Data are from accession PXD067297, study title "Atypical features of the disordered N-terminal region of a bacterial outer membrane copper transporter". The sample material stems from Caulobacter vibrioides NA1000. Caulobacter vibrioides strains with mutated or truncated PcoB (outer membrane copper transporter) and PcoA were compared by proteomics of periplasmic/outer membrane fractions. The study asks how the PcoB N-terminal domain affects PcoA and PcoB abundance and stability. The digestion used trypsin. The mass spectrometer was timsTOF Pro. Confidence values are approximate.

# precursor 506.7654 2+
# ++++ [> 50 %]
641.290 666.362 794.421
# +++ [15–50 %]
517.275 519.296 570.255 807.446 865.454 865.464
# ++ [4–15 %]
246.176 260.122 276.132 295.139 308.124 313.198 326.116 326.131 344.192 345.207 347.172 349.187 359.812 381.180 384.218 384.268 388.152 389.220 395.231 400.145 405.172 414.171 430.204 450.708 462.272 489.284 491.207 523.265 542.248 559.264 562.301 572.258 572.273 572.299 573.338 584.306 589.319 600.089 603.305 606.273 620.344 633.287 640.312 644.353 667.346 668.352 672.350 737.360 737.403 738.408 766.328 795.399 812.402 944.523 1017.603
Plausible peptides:
#1 FAGAFGLAMK (confidence 99%)
Mods: none
Theoretical neutral mass: 1011.5212 Da
Mass error: -4.9 ppm
Intensity explained: 34%
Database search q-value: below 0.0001
Protein: NADH-quinone oxidoreductase subunit I (nuoI, Q9A6Y4)
Position in protein: 17-26
Taxon: Caulobacter vibrioides
Measured neutral mass: 1011.516 Da
Peptide ends: one end was not made by the enzyme
Interpreted peaks: 276.132 b(3); 347.172 b(4); 349.187 y(3); 389.220 internal AFGL; 462.272 y(4); 519.296 y(5); 666.362 y(6); 737.403 y(7); 794.421 y(8); 865.464 y(9)